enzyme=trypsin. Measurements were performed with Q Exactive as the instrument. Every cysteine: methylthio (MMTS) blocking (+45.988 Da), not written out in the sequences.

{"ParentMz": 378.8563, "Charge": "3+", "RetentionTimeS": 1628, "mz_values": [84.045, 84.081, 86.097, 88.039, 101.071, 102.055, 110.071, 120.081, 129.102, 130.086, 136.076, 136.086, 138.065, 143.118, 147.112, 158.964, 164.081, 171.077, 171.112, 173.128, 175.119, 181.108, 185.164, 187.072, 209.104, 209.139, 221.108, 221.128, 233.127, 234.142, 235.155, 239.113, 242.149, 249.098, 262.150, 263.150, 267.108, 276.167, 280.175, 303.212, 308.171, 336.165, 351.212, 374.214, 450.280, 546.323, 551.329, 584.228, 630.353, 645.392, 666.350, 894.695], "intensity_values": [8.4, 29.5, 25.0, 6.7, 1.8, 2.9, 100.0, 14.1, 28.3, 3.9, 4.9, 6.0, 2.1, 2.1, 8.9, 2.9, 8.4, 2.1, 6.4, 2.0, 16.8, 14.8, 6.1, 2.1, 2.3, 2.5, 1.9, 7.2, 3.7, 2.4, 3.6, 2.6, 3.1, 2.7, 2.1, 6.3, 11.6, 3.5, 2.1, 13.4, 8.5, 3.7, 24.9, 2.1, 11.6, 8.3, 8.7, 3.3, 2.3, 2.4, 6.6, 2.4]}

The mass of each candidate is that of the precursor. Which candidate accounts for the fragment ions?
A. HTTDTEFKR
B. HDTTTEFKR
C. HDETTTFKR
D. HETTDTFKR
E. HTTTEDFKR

Option D. Counting the matched b and y ions gives 4 for A, 3 for B, 6 for C, 8 for D and 5 for E.

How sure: 99%
Ions assigned: immonium E-H2O (84.045); immonium K-NH3 (84.081); immonium D (88.039); immonium E (102.055); immonium H (110.071); immonium F (120.081); y1 (175.119); a2 (239.113); b2-H2O (249.098); b2 (267.108); y4++ (276.167); y2 (303.212); y3 (450.280); y4 (551.329); b5 (584.228); y5 (666.350)